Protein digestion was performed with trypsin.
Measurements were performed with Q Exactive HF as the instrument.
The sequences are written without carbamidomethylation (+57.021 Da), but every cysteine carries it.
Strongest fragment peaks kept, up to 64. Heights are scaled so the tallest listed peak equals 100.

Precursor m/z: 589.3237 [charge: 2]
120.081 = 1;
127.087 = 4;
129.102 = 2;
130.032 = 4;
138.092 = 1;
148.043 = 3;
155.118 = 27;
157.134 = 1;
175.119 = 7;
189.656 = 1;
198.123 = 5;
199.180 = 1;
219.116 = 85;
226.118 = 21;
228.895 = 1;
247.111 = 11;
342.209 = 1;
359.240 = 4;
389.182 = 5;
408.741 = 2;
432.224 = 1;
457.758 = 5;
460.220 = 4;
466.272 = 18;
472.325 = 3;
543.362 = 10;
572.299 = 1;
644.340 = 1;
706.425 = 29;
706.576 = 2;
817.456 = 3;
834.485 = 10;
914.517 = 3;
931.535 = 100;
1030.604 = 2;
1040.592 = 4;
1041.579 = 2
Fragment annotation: immonium F = 120.08; y1 = 175.12; internal PQ-28 = 198.12; a2 = 219.12; internal PQ = 226.12; b2 = 247.11; y7-18^2 = 408.74; y8-17^2 = 457.76; y8^2 = 466.27; internal PQFATV = 644.34; y6 = 706.43; y7-17 = 817.46; y7 = 834.49; y8-17 = 914.52; y8 = 931.54; y9 = 1030.60
Leading candidate: M[+15.9949]VPQFATVIR
ID confidence: confident
PTMs: oxidation on M1; Elemental formula: C53H88N14O14S; Monoisotopic mass: 1176.6325 Da; Error: +0.3 ppm; Share of listed intensity explained: 79%; Observed mass: 1176.633 Da; Order not fixed by the main ion series: F5-I9